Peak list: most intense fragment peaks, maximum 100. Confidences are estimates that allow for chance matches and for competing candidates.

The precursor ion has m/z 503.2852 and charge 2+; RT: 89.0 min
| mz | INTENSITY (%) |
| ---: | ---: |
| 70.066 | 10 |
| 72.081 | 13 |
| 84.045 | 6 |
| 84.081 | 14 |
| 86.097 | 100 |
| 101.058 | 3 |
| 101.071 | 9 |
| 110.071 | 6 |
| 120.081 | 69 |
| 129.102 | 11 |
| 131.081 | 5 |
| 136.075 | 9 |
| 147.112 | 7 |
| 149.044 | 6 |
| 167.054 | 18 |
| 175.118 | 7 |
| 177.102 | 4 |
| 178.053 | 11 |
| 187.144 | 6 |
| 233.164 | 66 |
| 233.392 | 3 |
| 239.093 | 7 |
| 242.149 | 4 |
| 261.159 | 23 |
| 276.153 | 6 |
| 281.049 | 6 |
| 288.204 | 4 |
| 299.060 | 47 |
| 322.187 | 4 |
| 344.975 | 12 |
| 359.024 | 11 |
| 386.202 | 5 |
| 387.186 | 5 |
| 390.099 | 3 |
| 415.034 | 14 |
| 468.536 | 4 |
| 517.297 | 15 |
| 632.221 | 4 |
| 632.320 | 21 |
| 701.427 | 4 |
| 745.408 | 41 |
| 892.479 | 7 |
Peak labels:
84.05,imm(E-H2O)
84.08,imm(K-NH3)
86.10,imm(L/I)
101.07,imm(Q)
120.08,imm(F)
129.10,y1-H2O
147.11,y1
233.16,a2
242.15,LQ internal
261.16,b2
276.15,y2
386.20,y3-H2O
387.19,y3-NH3
517.30,y4
632.32,y5
745.41,y6
892.48,y7
Candidates, best first: {"LFIDLQEK": 0.99}
Calculated mass: 1004.5542 Da
Mass error: +1.6 ppm
Cleavages seen: 6 of 7
From protein: Pseudouridine synthase (BATR1942_02200, A0ABM5LU86)
Position in protein: 64-71
Measured neutral mass: 1004.556 Da

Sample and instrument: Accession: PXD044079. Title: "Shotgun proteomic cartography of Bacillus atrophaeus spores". This sample is of Bacillus atrophaeus ATCC 9372 origin. Recorded for this sample: strain: ATCC 9372; material: spores; extract: SDS-PAGE single band, trypsin digest. Digestion enzyme: trypsin. Tandem mass spectra were obtained on Q Exactive HF.